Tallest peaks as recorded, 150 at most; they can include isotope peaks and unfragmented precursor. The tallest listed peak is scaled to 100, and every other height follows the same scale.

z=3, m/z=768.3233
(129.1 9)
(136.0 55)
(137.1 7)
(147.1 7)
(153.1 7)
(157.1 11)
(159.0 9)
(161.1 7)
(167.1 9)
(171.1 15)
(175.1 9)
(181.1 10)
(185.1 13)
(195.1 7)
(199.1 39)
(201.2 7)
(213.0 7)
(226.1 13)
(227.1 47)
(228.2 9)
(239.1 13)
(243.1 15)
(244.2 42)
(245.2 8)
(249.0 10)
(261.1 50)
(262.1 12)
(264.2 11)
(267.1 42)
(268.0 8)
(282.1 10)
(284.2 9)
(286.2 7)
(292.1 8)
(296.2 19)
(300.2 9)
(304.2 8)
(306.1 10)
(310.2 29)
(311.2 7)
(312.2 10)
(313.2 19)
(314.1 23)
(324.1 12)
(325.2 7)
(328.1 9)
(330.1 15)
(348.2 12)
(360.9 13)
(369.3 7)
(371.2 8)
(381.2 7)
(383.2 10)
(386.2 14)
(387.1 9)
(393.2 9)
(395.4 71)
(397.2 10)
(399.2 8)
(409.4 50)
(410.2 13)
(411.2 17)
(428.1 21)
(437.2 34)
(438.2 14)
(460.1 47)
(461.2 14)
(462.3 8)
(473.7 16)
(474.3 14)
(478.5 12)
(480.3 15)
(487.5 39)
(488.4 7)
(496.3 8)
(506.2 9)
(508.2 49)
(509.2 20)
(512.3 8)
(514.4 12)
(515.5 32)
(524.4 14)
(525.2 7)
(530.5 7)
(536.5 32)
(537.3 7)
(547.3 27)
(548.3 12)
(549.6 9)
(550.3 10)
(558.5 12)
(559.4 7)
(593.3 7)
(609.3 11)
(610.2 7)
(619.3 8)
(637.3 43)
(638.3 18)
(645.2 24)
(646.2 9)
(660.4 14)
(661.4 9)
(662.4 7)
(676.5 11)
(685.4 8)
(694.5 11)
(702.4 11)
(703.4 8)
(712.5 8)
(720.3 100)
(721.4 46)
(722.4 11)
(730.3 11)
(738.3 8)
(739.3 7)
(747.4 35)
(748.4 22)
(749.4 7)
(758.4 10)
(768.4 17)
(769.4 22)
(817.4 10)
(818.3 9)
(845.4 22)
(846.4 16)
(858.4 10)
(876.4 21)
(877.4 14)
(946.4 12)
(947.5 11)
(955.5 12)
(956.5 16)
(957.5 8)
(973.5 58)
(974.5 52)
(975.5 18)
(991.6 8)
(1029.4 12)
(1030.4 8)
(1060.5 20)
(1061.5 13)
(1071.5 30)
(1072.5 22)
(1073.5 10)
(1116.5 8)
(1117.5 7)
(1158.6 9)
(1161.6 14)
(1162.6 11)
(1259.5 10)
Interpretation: HEGLAET(ph)PETSPESLSFS(ph)PK
How sure: 98%
Competing matches: none
Modifications: phosphorylation on T7 and phosphorylation on S18
Chemical formula: C93H145N23O41P2
Calculated monoisotopic mass: 2301.9444 Da
Mass error: +1.6 ppm
Explained intensity: 43%
Cleavages seen: 14 of 19
Source protein: Ankyrin-2 (Ank2, Q8C8R3)
Residues: 2196-2215
Organism: Mus musculus
Precursor neutral mass: 2301.948 Da
Order taken from the database: H1-E2, T7-E9, P12-E13, S16-F17
Peak labels:
  720.3 b7-H3PO4
  973.5 y9-H3PO4
  409.4 b8-H3PO4++
  508.2 b5
  721.4 b7-H3PO4 isotope
  637.3 b6
  244.2 y2
  267.1 b2
  747.4 y7-H3PO4
  437.2 b4
  536.5 y9++
  1071.5 y9
  547.3 y5-H3PO4
  645.2 y5
  1072.5 y9 isotope
  845.4 y7
  876.4 y8-H3PO4
  509.2 b5 isotope
  1060.5 y10-H3PO4
  296.2 a3
  313.2 y3-H3PO4
  638.3 b6 isotope
  411.2 y3
  480.3 a5
  524.4 b10-H3PO4++
  1161.6 y11-H3PO4
  438.2 b4 isotope
  660.4 y6-H3PO4
  877.4 y8-H3PO4 isotope
  239.1 a2
  1061.5 y10-H3PO4 isotope
  360.9 b7-H3PO4++
  548.3 y5-H3PO4 isotope
  946.4 b9-H3PO4
  324.1 b3
  609.3 a6
  1162.6 y11-H3PO4 isotope
  1259.5 y11
  249.0 b2-H2O
  306.1 b3-H2O
  817.4 b8-H3PO4
  758.4 y6
  393.2 y3-H2O
  1158.6 y10
  646.2 y5 isotope
  129.1 y1-H2O
  619.3 b6-H2O
  147.1 y1

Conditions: Sample organism: Mus musculus. Run on Orbitrap Fusion Lumos. MS2 resolution: low (0.5 m/z tolerance).